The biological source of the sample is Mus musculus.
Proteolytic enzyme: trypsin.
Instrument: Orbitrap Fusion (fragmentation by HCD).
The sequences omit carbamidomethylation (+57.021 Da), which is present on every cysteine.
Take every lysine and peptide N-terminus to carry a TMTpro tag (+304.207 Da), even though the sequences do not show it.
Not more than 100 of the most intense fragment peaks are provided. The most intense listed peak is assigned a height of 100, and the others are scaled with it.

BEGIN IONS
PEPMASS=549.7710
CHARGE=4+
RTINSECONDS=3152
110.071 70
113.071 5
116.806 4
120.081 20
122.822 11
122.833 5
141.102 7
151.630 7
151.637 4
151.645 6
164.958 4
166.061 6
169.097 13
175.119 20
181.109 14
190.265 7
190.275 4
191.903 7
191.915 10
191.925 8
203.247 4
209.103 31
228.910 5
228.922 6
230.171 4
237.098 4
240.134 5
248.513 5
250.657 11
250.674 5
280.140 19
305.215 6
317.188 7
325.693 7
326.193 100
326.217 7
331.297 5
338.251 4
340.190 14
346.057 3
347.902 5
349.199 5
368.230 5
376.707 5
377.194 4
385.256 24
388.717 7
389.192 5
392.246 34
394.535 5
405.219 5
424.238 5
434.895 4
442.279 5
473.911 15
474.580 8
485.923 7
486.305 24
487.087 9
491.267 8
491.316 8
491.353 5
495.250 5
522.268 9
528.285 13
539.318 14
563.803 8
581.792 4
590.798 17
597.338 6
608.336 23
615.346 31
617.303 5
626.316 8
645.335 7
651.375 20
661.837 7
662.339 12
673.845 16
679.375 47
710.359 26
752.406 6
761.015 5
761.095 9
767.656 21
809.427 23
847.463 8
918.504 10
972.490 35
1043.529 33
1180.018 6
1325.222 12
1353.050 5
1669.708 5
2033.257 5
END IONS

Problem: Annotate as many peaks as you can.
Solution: 110.07 -> immonium H, 120.08 -> immonium F, 141.10 -> internal AP-CO, 169.10 -> internal AP, 175.12 -> y1, 181.11 -> internal AH-CO, 209.10 -> internal AH, 240.13 -> internal APA, 280.14 -> internal AAH, 305.22 -> tag ion, 368.23 -> y3-NH3, 376.71 -> y6(2+), 377.19 -> internal PAAH, 385.26 -> y3, 392.25 -> b1, 405.22 -> y7(2+), 473.91 -> y13(3+), 486.31 -> y4, 522.27 -> y9(2+), 528.29 -> b8-H3PO4(2+), 539.32 -> b2, 563.80 -> b9-H3PO4(2+), 581.79 -> y10-H2O(2+), 590.80 -> y10(2+), 597.34 -> y5-H2O, 608.34 -> b3-H3PO4, 615.35 -> y5, 617.30 -> y11-H2O(2+), 626.32 -> y11(2+), 645.34 -> b10-H3PO4(2+), 661.84 -> y12(2+), 662.34 -> y12(2+) M+1, 673.85 -> b11-H3PO4(2+), 679.38 -> b4-H3PO4, 710.36 -> y13(2+), 752.41 -> y6, 809.43 -> y7, 847.46 -> b6-H3PO4, 918.50 -> b7-H3PO4, 972.49 -> y8, 1043.53 -> y9

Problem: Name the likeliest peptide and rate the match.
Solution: SFS(ph)APAAHAYGHETPLR
Match confidence: almost certain
Other contenders: none in contention

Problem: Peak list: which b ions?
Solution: b1 and b2.